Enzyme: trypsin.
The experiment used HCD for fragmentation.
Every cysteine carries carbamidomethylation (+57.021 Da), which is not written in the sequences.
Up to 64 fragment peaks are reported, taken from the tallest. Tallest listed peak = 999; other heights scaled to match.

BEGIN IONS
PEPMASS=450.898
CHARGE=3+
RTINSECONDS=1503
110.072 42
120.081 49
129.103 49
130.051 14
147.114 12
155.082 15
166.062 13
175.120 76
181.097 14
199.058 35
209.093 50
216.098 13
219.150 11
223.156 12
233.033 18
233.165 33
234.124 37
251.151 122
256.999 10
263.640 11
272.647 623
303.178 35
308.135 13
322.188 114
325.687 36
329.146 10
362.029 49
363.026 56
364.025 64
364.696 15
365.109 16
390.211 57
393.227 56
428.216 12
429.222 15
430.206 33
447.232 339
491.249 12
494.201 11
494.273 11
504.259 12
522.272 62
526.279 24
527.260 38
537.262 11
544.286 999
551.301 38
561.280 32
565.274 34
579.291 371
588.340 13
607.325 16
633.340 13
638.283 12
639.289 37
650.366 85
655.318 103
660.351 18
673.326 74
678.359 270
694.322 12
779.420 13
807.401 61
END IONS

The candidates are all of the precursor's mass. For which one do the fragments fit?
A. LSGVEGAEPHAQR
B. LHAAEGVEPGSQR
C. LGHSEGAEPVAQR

Selected: B, LHAAEGVEPGSQR. The b and y ion matches total 2 for A, 14 for B and 2 for C.

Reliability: 0.99
What each peak is: imm. H = 110.072, int(PG) = 155.082, y(1) = 175.120, int(SQ) = 216.098, a(2) = 223.156, b(2) = 251.151, y(5)-H2O++ = 263.640, y(5)++ = 272.647, y(2) = 303.178, b(3) = 322.188, int(AAEG) = 329.146, y(3) = 390.211, b(4) = 393.227, y(4)-H2O = 429.222, y(4)-NH3 = 430.206, y(4) = 447.232, a(5) = 494.273, b(5)-H2O = 504.259, b(5) = 522.272, y(5)-H2O = 526.279, y(5)-NH3 = 527.260, y(5) = 544.286, b(6)-H2O = 561.280, b(6) = 579.291, a(7) = 650.366, y(6)-H2O = 655.318, b(7)-H2O = 660.351, y(6) = 673.326, b(7) = 678.359, b(8) = 807.401